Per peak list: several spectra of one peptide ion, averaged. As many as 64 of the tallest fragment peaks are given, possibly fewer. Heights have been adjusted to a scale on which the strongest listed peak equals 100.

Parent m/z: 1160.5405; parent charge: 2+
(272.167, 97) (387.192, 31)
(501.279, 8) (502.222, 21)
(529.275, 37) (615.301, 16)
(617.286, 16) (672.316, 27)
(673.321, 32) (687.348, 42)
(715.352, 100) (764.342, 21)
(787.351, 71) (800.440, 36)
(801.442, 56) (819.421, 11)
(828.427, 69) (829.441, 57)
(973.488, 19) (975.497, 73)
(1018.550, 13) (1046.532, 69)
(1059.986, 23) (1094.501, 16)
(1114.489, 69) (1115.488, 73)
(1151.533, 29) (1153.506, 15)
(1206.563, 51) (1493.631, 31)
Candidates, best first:
1. AMGVGLWLFAC[+57.0215]PETN[+0.9840]GLDDPR (99%)
Modified residues: carbamidomethylation on C11 and deamidation on N15
Molecular formula: C102H154N26O32S2
Intensity explained: 80%
Backbone bonds with an ion: 12 of 20
Residues the ladder does not order: A1-L6, P12-T14, P20-R21
Identified fragments:
* 272.167 = y2
* 387.192 = y3
* 501.279 = a6
* 502.222 = y4
* 529.275 = b6
* 615.301 = y5
* 672.316 = y6
* 687.348 = a7
* 715.352 = b7
* 787.351 = y7
* 800.440 = a8
* 828.427 = b8
* 829.441 = b8+i
* 975.497 = b9
* 1018.550 = a10
* 1046.532 = b10
* 1114.489 = y10
* 1115.488 = y10+i
* 1151.533 = parent-H2O²⁺
* 1206.563 = b11

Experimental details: Taxon: Zea mays. Precursor fragmentation: CID.